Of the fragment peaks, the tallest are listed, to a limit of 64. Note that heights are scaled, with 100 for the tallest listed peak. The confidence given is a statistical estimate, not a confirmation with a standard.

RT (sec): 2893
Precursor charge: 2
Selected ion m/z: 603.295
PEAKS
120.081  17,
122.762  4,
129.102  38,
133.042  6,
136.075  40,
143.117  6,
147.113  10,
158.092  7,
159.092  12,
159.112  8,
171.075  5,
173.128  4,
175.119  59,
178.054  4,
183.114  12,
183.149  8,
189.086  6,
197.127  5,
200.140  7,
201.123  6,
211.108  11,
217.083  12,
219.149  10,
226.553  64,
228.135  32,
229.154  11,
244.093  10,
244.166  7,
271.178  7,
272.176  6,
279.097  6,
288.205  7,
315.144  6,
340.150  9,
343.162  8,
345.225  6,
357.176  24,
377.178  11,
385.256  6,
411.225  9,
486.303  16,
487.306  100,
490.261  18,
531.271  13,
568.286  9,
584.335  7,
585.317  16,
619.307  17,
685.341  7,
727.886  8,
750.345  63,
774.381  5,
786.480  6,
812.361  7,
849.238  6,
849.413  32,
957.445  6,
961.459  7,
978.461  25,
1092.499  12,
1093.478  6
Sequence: LNEVMEISDR
Assignment confidence: 0.99
Lower-ranked matches: none close
PTMs: none; Molecular formula: C49H84N14O19S; Intensity explained: 37%; Bonds covered: 8 of 9; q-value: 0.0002; Protein: ATPase component of uncharacterized ABC-type transporter (Ferpe_0005, H9U9H5); Neutral mass: 1204.575 Da; Order not fixed by the main ion series: S8-D9
Explained peaks:
158.092: y1-NH3
175.119: y1
200.140: a2
211.108: b2-NH3
228.135: b2
340.150: b3-NH3
343.162: internal NEV
357.176: b3
377.178: y3
490.261: y4
619.307: y5
750.345: y6
849.413: y7
978.461: y8
1092.499: y9

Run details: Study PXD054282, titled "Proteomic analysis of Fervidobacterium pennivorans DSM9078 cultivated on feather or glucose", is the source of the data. The sample was prepared from Fervidobacterium pennivorans DSM 9078. Conditions of this sample: strain: DSM 9078; genome: CP003260. The digest was prepared with trypsin. Run on Orbitrap Exploris 480.